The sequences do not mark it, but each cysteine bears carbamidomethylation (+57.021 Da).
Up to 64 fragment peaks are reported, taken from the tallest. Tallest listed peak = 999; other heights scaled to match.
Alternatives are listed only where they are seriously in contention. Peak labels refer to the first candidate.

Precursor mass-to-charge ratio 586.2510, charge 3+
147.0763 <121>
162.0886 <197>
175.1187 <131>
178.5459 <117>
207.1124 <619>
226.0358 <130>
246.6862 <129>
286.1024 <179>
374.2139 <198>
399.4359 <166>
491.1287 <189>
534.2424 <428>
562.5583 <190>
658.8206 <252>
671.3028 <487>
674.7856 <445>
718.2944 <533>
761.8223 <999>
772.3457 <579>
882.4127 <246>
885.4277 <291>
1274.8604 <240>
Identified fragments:
| m/z | ion |
|---|---|
| 175.1187 | y1 |
| 207.1124 | a2 |
| 374.2139 | y3 |
| 534.2424 | y4 |
| 671.3028 | y5 |
| 674.7856 | y11++ |
| 718.2944 | y12++ |
| 761.8223 | y13++ |
| 772.3457 | y6 |
| 885.4277 | y7 |
Proposed sequence: FSSSESSCLTHCAQR
Estimated confidence: confident
Molecular formula: C69H109N23O27S2
Intensity explained: 69%
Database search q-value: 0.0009

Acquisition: Sample from Arabidopsis thaliana. The study maps the protein interaction landscape of the plant SnRK1 kinase complex in Arabidopsis. This part holds affinity purification–mass spectrometry runs of GSrhino-tagged SnRK1 subunits and interactors, expressed in cell cultures or seedlings, with some experiments using DSP cross-linking or digitonin. The proteins were cleaved with trypsin.